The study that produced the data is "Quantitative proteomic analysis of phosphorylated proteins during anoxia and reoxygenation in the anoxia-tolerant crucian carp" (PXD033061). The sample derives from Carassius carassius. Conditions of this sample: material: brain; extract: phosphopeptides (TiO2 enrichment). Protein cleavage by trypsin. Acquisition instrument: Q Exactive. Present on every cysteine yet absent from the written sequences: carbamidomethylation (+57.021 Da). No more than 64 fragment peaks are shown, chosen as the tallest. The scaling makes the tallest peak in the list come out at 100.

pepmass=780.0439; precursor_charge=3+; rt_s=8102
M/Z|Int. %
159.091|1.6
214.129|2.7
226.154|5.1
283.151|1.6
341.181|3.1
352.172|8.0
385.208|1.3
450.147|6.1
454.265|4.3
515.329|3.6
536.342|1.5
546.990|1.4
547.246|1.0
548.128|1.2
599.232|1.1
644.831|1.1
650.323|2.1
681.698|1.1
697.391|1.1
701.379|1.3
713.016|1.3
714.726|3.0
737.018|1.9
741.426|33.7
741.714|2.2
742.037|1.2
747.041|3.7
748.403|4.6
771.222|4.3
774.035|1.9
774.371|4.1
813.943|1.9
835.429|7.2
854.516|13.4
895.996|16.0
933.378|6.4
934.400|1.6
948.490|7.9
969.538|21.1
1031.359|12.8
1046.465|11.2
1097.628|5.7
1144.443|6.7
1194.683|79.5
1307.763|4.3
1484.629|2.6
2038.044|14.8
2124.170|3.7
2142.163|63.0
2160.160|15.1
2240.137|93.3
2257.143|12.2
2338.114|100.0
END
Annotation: y4 = 515.329, y6 = 741.426, y7 = 854.516, y8 = 969.538, y9 = 1097.628, y10 = 1194.683, y11 = 1307.763, y16^2 = 895.996, b2 = 214.129, b4 = 548.128, b9 = 1031.359, b10 = 1144.443, b13 = 1484.629, b3-98 = 283.151, b4-98 = 450.147, b7-18 = 771.222, b9-98 = 933.378, b10-98 = 1046.465, precursor-18^3 = 774.035, precursor-17^3 = 774.371, precursor = 2338.114, internal PKD = 341.181, internal IPKD = 454.265
Potential peptides: {"RGS[+79.9663]S[+79.9663]PGSLEIPKDLPELLNR": "near certain"}
PTMs: phosphorylation on S3 and phosphorylation on S4
Molecular formula: C94H162N28O37P2
Explained intensity: 57%
Backbone bonds with an ion: 9 of 19